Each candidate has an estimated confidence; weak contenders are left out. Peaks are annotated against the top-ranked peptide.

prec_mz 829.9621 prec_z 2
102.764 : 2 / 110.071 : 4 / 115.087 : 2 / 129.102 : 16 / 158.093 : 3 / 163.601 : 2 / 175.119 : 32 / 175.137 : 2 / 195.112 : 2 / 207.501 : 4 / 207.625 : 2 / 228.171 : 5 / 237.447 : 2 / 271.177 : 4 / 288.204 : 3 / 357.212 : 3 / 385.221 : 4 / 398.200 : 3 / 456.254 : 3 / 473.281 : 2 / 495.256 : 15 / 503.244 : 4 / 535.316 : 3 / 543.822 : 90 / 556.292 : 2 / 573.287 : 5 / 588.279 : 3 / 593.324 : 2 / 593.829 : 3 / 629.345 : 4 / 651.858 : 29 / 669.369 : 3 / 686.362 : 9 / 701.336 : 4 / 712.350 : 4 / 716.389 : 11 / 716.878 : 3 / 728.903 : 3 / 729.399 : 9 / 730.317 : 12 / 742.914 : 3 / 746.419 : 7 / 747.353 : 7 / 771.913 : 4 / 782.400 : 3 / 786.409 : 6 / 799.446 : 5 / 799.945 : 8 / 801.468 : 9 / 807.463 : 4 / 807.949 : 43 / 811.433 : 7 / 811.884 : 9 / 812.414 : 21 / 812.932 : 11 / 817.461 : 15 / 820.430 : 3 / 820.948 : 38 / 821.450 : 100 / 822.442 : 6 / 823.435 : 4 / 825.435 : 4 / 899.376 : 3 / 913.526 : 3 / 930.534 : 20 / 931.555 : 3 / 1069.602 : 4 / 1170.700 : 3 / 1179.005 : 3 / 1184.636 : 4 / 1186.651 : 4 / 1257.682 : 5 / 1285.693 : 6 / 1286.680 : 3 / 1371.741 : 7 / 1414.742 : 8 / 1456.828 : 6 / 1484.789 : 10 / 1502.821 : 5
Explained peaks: y1-NH3 (158.09); y1 (175.12); b2 (228.17); y2-NH3 (271.18); y2 (288.20); b3 (357.21); y3-NH3 (385.22); y4-NH3 (456.25); y4 (473.28); y10-NH3 2+ (535.32); y10 2+ (543.82); b5 (573.29); b11 2+ (593.83); b12 2+ (629.35); y12 2+ (651.86); b13 2+ (686.36); b6-NH3 (712.35); y13 2+ (716.39); b6 (729.40); b14 2+ (742.91); y7 (746.42); y14-NH3 2+ (771.91); y8-H2O (799.45); y8 (817.46); precursor-H2O 2+ (820.95); precursor-NH3 2+ (821.45); b7-NH3 (825.44); b8 (913.53); y9 (930.53); y10-NH3 (1069.60); y11-NH3 (1184.64); b11 (1186.65); b12 (1257.68); y12-NH3 (1285.69); b13 (1371.74); y13-NH3 (1414.74); b14 (1484.79)
Match: VKETDRIATTAANLR (confidence 0.99)
Error: -0.9 ppm
Intensity explained: 65%
Bond coverage: 10 of 14
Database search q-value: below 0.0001
Protein's organism: Akkermansia muciniphila
Stretches of unproven order: V1-K2, T4-D5, T9-A11

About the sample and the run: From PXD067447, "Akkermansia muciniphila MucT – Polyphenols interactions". The biological material was derived from Akkermansia muciniphila ATCC BAA-835. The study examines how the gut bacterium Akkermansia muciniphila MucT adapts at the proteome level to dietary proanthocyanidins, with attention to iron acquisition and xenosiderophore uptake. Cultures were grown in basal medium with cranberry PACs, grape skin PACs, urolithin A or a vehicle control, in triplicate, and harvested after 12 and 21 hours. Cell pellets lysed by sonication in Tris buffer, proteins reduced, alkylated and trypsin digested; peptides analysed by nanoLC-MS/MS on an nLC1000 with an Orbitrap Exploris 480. Experimental condition: strain: MucT (ATCC BAA-835); material: cells; medium: basal medium; treatment: vehicle control; time: 21 h. Digested with trypsin. Acquired on Orbitrap Exploris 480 with HCD.